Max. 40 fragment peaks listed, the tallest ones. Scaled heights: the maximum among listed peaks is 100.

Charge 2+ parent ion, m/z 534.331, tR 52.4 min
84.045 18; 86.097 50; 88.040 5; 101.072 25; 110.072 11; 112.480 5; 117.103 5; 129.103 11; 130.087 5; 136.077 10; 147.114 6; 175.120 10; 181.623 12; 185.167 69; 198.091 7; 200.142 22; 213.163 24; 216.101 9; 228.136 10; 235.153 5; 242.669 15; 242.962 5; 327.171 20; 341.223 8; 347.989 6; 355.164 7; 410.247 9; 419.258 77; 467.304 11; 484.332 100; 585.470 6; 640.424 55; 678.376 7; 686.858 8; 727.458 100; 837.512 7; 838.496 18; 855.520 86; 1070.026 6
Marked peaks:
m/z 175.120: y1 +R
m/z 484.332: y4 +PVI
m/z 640.424: y6 +GV
m/z 727.458: y7 +S
m/z 855.520: y8 +Q
m/z 213.163: b2 +LV
m/z 341.223: b3 +Q
m/z 467.304: y4-NH3
m/z 837.512: y8-H2O
m/z 838.496: y8-NH3
m/z 419.258: y8-H2O²⁺
m/z 410.247: b4-H2O
m/z 185.167: a2
m/z 198.091: internal QS-H2O
m/z 200.142: internal VQ-CO
m/z 216.101: internal QS
m/z 228.136: internal VQ
m/z 84.045: imm. Q-NH3
m/z 86.097: imm. L/I
m/z 101.072: imm. Q
Call: LVQSGVPVIR (99%)
Mods: none
Molecular formula: C48H86N14O13
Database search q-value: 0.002
Peptide ends: one end was not made by the enzyme

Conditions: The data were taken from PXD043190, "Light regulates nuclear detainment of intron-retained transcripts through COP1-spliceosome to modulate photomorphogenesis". The material is from Arabidopsis thaliana. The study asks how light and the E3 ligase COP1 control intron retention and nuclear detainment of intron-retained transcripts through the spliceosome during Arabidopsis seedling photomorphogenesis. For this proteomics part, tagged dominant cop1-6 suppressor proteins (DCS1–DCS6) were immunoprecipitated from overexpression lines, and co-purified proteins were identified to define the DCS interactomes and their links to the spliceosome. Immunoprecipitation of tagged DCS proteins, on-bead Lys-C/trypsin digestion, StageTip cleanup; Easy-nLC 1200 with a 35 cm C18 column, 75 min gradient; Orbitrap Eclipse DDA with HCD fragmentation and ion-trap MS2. Recorded for this sample: genotype: DCS2 overexpression (YFP tag); treatment: immunoprecipitation bait DCS2 (YFP tag). Cleaved with trypsin. The data were collected using HCD fragmentation.